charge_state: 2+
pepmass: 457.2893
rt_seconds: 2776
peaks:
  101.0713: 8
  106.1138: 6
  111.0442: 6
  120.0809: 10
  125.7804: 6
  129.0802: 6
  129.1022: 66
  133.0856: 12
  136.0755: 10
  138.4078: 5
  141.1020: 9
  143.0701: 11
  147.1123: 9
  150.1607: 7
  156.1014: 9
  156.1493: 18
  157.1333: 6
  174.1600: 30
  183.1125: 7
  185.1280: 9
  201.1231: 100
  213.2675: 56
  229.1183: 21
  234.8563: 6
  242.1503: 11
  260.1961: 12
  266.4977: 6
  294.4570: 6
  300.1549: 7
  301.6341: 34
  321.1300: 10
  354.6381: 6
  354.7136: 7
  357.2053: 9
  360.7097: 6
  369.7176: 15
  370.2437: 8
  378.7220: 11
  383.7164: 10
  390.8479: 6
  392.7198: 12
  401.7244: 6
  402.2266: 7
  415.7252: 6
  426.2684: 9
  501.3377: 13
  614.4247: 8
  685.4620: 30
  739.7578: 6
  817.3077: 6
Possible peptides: {"DIALIQLK": 0.98}
Formula: C42H76N10O12; Calculated monoisotopic mass: 912.5644 Da; Error: -0.4 ppm; Cleavages seen: 5 of 7; Measured neutral mass: 912.564 Da; Order not shown by the fragments: D1-I2, I5-Q6
Peak annotations:
immonium Q	101.07
y1-H2O	129.10
y1	147.11
a2	201.12
b2	229.12
y2	260.20
b3	300.15
y3-H2O	370.24
internal ALIQ	426.27
y4	501.34
y5	614.42
y6	685.46

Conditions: Source species: Xenopus laevis. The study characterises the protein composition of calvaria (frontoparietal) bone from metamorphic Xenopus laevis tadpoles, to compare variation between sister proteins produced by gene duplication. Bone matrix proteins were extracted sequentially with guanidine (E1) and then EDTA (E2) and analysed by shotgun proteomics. Sample details: material: calvaria bone (frontoparietal); time: stage NF60 (metamorphic tadpole). Enzyme: trypsin. The mass spectrometer used was Q Exactive HF-X, with HCD as the fragmentation method.